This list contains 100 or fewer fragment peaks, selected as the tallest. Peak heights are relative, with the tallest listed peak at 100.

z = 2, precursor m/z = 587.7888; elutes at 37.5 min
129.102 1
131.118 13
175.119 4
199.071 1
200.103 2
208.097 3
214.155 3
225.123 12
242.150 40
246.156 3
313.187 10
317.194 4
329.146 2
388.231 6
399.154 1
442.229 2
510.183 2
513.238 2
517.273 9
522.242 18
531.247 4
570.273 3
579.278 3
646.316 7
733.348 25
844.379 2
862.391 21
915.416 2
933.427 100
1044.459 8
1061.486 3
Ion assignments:
175.119  y1 +R
246.156  y2 +A
317.194  y3 +A
388.231  y4 +A
517.273  y5 +E
646.316  y6 +E
733.348  y7 +S
862.391  y8 +E
933.427  y9 +A
1061.486  y10 +Q
531.247  y10 2+
242.150  b2 +IQ
313.187  b3 +A
442.229  b4 +E
844.379  y8-H2O
915.416  y9-H2O
1044.459  y10-NH3
522.242  y10-H2O 2+
225.123  b2-NH3
214.155  a2
579.278  precursor-NH3 2+
200.103  int(QA)
329.146  int(QAE)
Top candidate: IQAESEEAAAR
Conf.: high
PTMs: none | Theoretical neutral mass: 1173.5626 Da | Mass error: +0.4 ppm | Share of listed intensity explained: 92% | Cleavages seen: 10 of 10 | Order not fixed by the main ion series: none

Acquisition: Sample details: material: cell lysate; treatment: vehicle (DMSO); time: 4 h. The digesting enzyme was trypsin. Data were collected on Orbitrap Fusion.